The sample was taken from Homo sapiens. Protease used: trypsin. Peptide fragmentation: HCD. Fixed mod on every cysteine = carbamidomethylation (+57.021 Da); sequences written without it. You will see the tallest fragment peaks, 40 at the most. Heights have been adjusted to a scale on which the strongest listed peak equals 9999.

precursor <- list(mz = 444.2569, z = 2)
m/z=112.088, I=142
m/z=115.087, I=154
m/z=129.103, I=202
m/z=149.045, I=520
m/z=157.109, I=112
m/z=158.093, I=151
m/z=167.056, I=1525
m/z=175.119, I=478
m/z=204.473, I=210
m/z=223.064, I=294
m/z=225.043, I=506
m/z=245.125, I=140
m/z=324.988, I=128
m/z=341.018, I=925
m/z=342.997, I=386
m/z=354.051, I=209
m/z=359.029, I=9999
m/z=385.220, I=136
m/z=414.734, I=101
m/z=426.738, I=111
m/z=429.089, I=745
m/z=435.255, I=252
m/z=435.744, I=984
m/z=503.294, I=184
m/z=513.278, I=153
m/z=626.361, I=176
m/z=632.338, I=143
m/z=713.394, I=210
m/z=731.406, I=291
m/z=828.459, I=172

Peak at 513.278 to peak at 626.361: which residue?
The difference is 113.083, which corresponds to leucine or isoleucine (L/I), residue mass 113.084.

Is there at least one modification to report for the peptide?
No, there is none to report.

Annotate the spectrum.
{"Imm-R-NH3": 112.088, "y1-H2O": 157.109, "y1-NH3": 158.093, "y1": 175.119, "y2-NH3": 245.125, "b3": 385.220, "prec-H2O++": 435.255, "prec-NH3++": 435.744, "y4": 503.294, "b4": 513.278, "b5": 626.361, "y5": 632.338, "b6": 713.394, "y6": 731.406}

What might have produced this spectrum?
#1 RVEQLSR, probability 0.99

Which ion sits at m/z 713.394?
Ion: b6. m/z: 713.394. Corresponds to the first 6 residues (RVEQLS), charge 1+.

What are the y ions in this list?
y1, y4, y5 and y6.

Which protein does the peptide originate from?
CCAAT/enhancer-binding protein alpha (CEBPA, P49715), residues 327 to 333.

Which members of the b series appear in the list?
b3, b4, b5 and b6.